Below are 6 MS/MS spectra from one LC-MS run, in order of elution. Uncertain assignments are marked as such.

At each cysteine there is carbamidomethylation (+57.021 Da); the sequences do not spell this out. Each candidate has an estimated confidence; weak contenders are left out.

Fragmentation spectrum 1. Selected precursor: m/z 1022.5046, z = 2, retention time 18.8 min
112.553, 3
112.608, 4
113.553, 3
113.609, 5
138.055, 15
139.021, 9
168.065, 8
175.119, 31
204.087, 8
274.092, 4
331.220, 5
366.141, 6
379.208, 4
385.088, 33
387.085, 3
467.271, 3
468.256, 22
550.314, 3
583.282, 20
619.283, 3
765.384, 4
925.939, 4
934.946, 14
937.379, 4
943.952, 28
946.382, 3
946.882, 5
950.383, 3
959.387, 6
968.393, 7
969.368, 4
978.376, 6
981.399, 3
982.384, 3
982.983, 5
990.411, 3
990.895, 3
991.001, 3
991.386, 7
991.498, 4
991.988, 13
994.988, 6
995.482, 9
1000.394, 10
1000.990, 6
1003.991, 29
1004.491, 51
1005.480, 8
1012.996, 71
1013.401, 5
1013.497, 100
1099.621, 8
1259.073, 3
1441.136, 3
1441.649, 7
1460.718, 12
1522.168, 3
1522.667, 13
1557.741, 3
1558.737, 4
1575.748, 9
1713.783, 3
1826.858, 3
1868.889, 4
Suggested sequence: RPVDDGGSEITGYHVERR isolated at M+1
Match confidence: more likely than not
Fragment ions:
112.553, 3 n/a
112.608, 4 n/a
113.553, 3 n/a
113.609, 5 n/a
138.055, 15 n/a
139.021, 9 n/a
168.065, 8 n/a
175.119, 31 y1
204.087, 8 n/a
274.092, 4 n/a
331.220, 5 y2
366.141, 6 n/a
379.208, 4 n/a
385.088, 33 n/a
387.085, 3 n/a
467.271, 3 n/a
468.256, 22 b4
550.314, 3 n/a
583.282, 20 b5
619.283, 3 n/a
765.384, 4 n/a
925.939, 4 b17-H2O^2+
934.946, 14 b17^2+
937.379, 4 n/a
943.952, 28 y17^2+
946.382, 3 n/a
946.882, 5 n/a
950.383, 3 n/a
959.387, 6 n/a
968.393, 7 n/a
969.368, 4 n/a
978.376, 6 n/a
981.399, 3 n/a
982.384, 3 n/a
982.983, 5 n/a
990.411, 3 n/a
990.895, 3 n/a
991.001, 3 n/a
991.386, 7 n/a
991.498, 4 n/a
991.988, 13 n/a
994.988, 6 n/a
995.482, 9 n/a
1000.394, 10 n/a
1000.990, 6 n/a
1003.991, 29 n/a
1004.491, 51 n/a
1005.480, 8 n/a
1012.996, 71 prec-H2O^2+
1013.401, 5 n/a
1013.497, 100 prec-NH3^2+
1099.621, 8 n/a
1259.073, 3 n/a
1441.136, 3 n/a
1441.649, 7 n/a
1460.718, 12 y13
1522.168, 3 n/a
1522.667, 13 n/a
1557.741, 3 y14-H2O
1558.737, 4 y14-H2O isotope
1575.748, 9 y14
1713.783, 3 n/a
1826.858, 3 n/a
1868.889, 4 b17

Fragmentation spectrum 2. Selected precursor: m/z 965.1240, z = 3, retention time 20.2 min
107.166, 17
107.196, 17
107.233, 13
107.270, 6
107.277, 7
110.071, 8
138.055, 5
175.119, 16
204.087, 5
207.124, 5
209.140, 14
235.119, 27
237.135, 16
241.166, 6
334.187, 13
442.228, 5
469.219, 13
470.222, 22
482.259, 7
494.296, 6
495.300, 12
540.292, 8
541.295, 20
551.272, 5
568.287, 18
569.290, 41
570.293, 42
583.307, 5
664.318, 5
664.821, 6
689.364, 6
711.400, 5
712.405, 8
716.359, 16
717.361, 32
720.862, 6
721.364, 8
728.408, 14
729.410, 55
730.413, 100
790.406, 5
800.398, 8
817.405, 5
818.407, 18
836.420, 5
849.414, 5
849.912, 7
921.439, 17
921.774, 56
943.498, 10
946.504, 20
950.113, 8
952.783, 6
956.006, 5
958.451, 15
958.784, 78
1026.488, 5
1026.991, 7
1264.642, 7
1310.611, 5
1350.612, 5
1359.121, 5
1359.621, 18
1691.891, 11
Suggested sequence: EPQEAREPQEGAELPEATGTTSHRDR isolated at M+2
Match confidence: highly likely
Formula: C117H187N39O47
Fragment ions:
107.166, 17 n/a
107.196, 17 n/a
107.233, 13 n/a
107.270, 6 n/a
107.277, 7 n/a
110.071, 8 imm H
138.055, 5 n/a
175.119, 16 y1
204.087, 5 n/a
207.124, 5 n/a
209.140, 14 n/a
235.119, 27 n/a
237.135, 16 n/a
241.166, 6 n/a
334.187, 13 n/a
442.228, 5 n/a
469.219, 13 b8^2+
470.222, 22 n/a
482.259, 7 n/a
494.296, 6 n/a
495.300, 12 n/a
540.292, 8 n/a
541.295, 20 n/a
551.272, 5 y10^2+
568.287, 18 n/a
569.290, 41 n/a
570.293, 42 n/a
583.307, 5 y4
664.318, 5 y12^2+
664.821, 6 y12^2+ isotope
689.364, 6 n/a
711.400, 5 n/a
712.405, 8 n/a
716.359, 16 n/a
717.361, 32 n/a
720.862, 6 y13^2+
721.364, 8 y13^2+ isotope
728.408, 14 n/a
729.410, 55 n/a
730.413, 100 n/a
790.406, 5 n/a
800.398, 8 n/a
817.405, 5 n/a
818.407, 18 n/a
836.420, 5 n/a
849.414, 5 y16^2+
849.912, 7 y16^2+ isotope
921.439, 17 y25^3+
921.774, 56 y25^3+ isotope
943.498, 10 n/a
946.504, 20 n/a
950.113, 8 n/a
952.783, 6 n/a
956.006, 5 n/a
958.451, 15 prec-H2O^3+
958.784, 78 prec-NH3^3+
1026.488, 5 y19^2+
1026.991, 7 y19^2+ isotope
1264.642, 7 n/a
1310.611, 5 y12-NH3
1350.612, 5 b25-NH3^2+
1359.121, 5 b25^2+
1359.621, 18 b25^2+ isotope
1691.891, 11 n/a

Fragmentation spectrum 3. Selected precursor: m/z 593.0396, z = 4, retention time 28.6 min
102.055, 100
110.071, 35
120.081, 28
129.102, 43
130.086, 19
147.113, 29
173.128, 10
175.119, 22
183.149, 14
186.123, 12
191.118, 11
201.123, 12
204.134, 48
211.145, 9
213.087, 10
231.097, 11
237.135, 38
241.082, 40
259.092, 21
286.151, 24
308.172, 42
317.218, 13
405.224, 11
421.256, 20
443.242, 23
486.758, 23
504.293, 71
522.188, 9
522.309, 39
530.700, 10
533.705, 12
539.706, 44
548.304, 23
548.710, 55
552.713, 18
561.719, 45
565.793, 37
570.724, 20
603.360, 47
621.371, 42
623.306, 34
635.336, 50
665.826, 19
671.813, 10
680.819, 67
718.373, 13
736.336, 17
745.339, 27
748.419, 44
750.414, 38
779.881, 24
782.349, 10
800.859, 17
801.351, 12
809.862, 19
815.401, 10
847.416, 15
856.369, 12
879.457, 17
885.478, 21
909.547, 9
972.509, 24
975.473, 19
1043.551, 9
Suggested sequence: VHALTVEEEDDSASHLSGSSLGK isolated at M+1
Match confidence: almost certain
Formula: C98H158N28O40
Fragment ions:
102.055, 100 imm E
110.071, 35 imm H
120.081, 28 n/a
129.102, 43 y1-H2O
130.086, 19 y1-NH3
147.113, 29 y1
173.128, 10 int. TV-CO
175.119, 22 n/a
183.149, 14 n/a
186.123, 12 y2-H2O
191.118, 11 n/a
201.123, 12 int. TV
204.134, 48 y2
211.145, 9 n/a
213.087, 10 n/a
231.097, 11 int. EE-CO
237.135, 38 b2
241.082, 40 int. EE-H2O
259.092, 21 int. EE
286.151, 24 n/a
308.172, 42 b3
317.218, 13 y3
405.224, 11 n/a
421.256, 20 b4
443.242, 23 y9^2+
486.758, 23 y10^2+
504.293, 71 b5-H2O
522.188, 9 n/a
522.309, 39 n/a
530.700, 10 n/a
533.705, 12 n/a
539.706, 44 n/a
548.304, 23 y6
548.710, 55 n/a
552.713, 18 n/a
561.719, 45 n/a
565.793, 37 y12^2+
570.724, 20 n/a
603.360, 47 b6-H2O
621.371, 42 b6
623.306, 34 y13^2+
635.336, 50 y7
665.826, 19 n/a
671.813, 10 y14-H2O^2+
680.819, 67 y14^2+
718.373, 13 n/a
736.336, 17 y15-H2O^2+
745.339, 27 y15^2+
748.419, 44 y8
750.414, 38 b7
779.881, 24 n/a
782.349, 10 n/a
800.859, 17 y16-H2O^2+
801.351, 12 y16-NH3^2+
809.862, 19 y16^2+
815.401, 10 n/a
847.416, 15 n/a
856.369, 12 n/a
879.457, 17 b8
885.478, 21 y9
909.547, 9 n/a
972.509, 24 y10
975.473, 19 n/a
1043.551, 9 y11

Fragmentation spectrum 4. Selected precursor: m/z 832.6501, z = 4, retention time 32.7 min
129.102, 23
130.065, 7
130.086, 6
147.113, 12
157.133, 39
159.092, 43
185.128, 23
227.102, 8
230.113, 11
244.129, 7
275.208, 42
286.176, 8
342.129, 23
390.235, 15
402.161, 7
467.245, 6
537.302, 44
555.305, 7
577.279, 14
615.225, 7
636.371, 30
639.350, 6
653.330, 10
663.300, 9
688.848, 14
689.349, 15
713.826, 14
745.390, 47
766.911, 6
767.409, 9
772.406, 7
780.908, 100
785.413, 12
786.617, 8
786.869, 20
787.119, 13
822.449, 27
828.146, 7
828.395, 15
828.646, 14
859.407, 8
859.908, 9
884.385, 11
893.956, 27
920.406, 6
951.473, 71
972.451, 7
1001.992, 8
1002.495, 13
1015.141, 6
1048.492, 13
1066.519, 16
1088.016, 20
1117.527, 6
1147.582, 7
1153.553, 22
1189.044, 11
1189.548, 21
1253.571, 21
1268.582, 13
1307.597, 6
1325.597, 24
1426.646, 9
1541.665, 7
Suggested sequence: AITQGN[Deamidated]KAPARPAPDAPEDTGDSDEWVFDKK
Match confidence: more likely than not
Competing matches: AITQ[Deamidated]GNKAPARPAPDAPEDTGDSDEWVFDKK (less likely)
Fragment ions for the first candidate:
129.102, 23 y1-H2O
130.065, 7 n/a
130.086, 6 y1-NH3
147.113, 12 y1
157.133, 39 a2
159.092, 43 imm W
185.128, 23 b2
227.102, 8 int. PE
230.113, 11 int. TQ
244.129, 7 int. N[Deamidated]K
275.208, 42 y2
286.176, 8 b3
342.129, 23 int. PED
390.235, 15 y3
402.161, 7 int. TQGN[Deamidated]
467.245, 6 y7-H2O^2+
537.302, 44 y4
555.305, 7 b11^2+
577.279, 14 y9^2+
615.225, 7 int. PEDTGD
636.371, 30 y5
639.350, 6 b13^2+
653.330, 10 n/a
663.300, 9 y11^2+
688.848, 14 n/a
689.349, 15 n/a
713.826, 14 y12^2+
745.390, 47 b15^2+
766.911, 6 n/a
767.409, 9 b8-H2O
772.406, 7 n/a
780.908, 100 b16^2+
785.413, 12 b8
786.617, 8 y29^4+
786.869, 20 y29^4+ isotope
787.119, 13 y29^4+ 2nd isotope
822.449, 27 y6
828.146, 7 prec-H2O^4+
828.395, 15 prec-NH3^4+
828.646, 14 prec-NH3^4+ isotope
859.407, 8 n/a
859.908, 9 n/a
884.385, 11 y15^2+
893.956, 27 b18^2+
920.406, 6 n/a
951.473, 71 b19^2+
972.451, 7 n/a
1001.992, 8 b20^2+
1002.495, 13 b20^2+ isotope
1015.141, 6 n/a
1048.492, 13 y29^3+
1066.519, 16 y8
1088.016, 20 b22^2+
1117.527, 6 n/a
1147.582, 7 n/a
1153.553, 22 y9
1189.044, 11 b24^2+
1189.548, 21 b24^2+ isotope
1253.571, 21 b25^2+
1268.582, 13 y10
1307.597, 6 y24^2+
1325.597, 24 y11
1426.646, 9 y12
1541.665, 7 y13

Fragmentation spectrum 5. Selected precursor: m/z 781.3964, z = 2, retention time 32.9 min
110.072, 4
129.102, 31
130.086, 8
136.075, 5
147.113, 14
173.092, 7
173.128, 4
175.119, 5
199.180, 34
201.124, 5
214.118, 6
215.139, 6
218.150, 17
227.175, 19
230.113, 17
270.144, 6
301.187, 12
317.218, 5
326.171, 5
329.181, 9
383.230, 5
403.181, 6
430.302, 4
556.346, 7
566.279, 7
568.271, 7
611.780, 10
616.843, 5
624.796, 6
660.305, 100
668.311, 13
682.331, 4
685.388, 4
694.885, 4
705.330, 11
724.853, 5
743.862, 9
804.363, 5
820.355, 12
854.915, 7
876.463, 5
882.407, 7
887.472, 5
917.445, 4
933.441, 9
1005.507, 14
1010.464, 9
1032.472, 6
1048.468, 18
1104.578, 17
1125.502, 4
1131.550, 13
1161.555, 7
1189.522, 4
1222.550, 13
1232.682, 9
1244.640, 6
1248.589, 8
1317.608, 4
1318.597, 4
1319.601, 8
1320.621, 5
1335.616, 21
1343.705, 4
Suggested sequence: unknown

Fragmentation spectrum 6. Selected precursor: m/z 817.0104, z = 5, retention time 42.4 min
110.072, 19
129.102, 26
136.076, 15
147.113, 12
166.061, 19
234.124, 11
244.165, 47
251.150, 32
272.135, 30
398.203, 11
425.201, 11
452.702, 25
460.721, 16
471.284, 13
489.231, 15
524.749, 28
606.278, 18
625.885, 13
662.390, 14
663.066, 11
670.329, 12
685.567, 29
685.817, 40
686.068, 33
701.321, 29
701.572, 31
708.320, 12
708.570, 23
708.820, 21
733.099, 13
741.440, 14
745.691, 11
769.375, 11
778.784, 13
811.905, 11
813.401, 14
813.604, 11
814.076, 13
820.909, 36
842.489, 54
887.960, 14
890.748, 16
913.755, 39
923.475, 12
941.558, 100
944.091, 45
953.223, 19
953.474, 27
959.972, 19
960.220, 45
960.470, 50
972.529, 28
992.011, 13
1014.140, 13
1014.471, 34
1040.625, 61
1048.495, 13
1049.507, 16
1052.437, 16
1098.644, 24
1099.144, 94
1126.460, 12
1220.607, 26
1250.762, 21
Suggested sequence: RDPAGHSQAGAYKTTVPCVTHAGFCCPLVVTMRPIPK isolated at M+1
Match confidence: almost certain
Formula: C177H283N53O50S4
Fragment ions:
110.072, 19 imm H
129.102, 26 y1-H2O
136.076, 15 imm Y
147.113, 12 y1
166.061, 19 n/a
234.124, 11 n/a
244.165, 47 y2
251.150, 32 n/a
272.135, 30 b2
398.203, 11 n/a
425.201, 11 b8^2+
452.702, 25 n/a
460.721, 16 b9^2+
471.284, 13 y8^2+
489.231, 15 b10^2+
524.749, 28 b11^2+
606.278, 18 b12^2+
625.885, 13 y11^2+
662.390, 14 n/a
663.066, 11 n/a
670.329, 12 b13^2+
685.567, 29 n/a
685.817, 40 n/a
686.068, 33 n/a
701.321, 29 n/a
701.572, 31 n/a
708.320, 12 n/a
708.570, 23 n/a
708.820, 21 n/a
733.099, 13 n/a
741.440, 14 y6
745.691, 11 b21^3+
769.375, 11 b22^3+
778.784, 13 n/a
811.905, 11 b16-H2O^2+
813.401, 14 prec-NH3^5+
813.604, 11 prec-NH3^5+ isotope
814.076, 13 y21^3+
820.909, 36 b16^2+
842.489, 54 y7
887.960, 14 y15^2+
890.748, 16 b25^3+
913.755, 39 n/a
923.475, 12 y16^2+
941.558, 100 y8
944.091, 45 b26^3+
953.223, 19 n/a
953.474, 27 n/a
959.972, 19 n/a
960.220, 45 n/a
960.470, 50 n/a
972.529, 28 n/a
992.011, 13 y17^2+
1014.140, 13 b28^3+
1014.471, 34 b28^3+ isotope
1040.625, 61 y9
1048.495, 13 b11
1049.507, 16 b20^2+
1052.437, 16 n/a
1098.644, 24 n/a
1099.144, 94 n/a
1126.460, 12 n/a
1220.607, 26 y21^2+
1250.762, 21 y11

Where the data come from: The sample originates from Homo sapiens. Experimental condition: material: right atrium biopsy; clinical group: mitral valve regurgitation; fraction: 7. For digestion, trypsin was used. Instrument and fragmentation method: Q Exactive, HCD.